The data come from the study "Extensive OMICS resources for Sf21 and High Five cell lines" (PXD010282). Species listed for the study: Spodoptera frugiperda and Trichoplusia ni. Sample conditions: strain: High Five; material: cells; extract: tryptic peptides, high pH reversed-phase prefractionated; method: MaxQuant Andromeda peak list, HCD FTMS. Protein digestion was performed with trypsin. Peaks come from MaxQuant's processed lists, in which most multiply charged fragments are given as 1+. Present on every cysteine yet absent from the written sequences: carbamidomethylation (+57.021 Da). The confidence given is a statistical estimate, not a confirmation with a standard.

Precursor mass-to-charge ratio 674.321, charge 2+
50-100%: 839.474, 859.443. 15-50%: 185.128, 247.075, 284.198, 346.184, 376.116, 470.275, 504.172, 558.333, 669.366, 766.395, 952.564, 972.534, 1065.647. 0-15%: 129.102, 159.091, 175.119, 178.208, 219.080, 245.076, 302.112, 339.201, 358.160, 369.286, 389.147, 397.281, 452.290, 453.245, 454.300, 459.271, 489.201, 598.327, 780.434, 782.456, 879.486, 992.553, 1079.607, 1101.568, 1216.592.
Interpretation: MDELWDVIGNR, 99%
Intensity explained: 49%
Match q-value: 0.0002
Species: Trichoplusia ni
Observed mass: 1346.627 Da
Interpreted peaks: y7 = 859.443, b3 = 376.116, b2 = 247.075, y8 = 972.534, y5 = 558.333, y3 = 346.184, y4 = 459.271, y10 = 1216.592, imm(W) = 159.091, DE internal = 245.076, DEL internal = 358.160, y9 = 1101.568, y1 = 175.119, b4 = 489.201, WD internal = 302.112, a2 = 219.080